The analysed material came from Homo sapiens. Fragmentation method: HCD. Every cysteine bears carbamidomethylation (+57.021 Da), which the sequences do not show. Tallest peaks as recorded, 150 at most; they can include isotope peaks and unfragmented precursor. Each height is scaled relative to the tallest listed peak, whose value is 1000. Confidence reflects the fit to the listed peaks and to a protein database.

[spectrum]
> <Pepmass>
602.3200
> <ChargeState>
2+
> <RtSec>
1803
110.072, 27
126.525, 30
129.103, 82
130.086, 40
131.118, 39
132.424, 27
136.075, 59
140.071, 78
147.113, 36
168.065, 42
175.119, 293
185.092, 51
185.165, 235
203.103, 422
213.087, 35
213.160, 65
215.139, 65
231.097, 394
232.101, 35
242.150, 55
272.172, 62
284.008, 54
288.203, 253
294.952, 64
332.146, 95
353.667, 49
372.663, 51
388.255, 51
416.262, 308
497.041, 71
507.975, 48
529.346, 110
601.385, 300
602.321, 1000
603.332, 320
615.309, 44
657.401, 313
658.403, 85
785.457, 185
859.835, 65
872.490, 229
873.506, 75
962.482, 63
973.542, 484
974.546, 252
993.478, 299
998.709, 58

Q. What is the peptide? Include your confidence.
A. TETSQQLQLR (99%)

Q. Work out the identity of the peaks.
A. y1+ 175.12 | a2+ 203.10 | b2-H2O+ 213.09 | b2+ 231.10 | b2+ isotope 232.10 | QL internal 242.15 | y2+ 288.20 | b3+ 332.15 | y3+ 416.26 | y4+ 529.35 | prec++ 602.32 | y5+ 657.40 | y5+ isotope 658.40 | y6+ 785.46 | y7+ 872.49 | y8+ 973.54 | y8+ isotope 974.55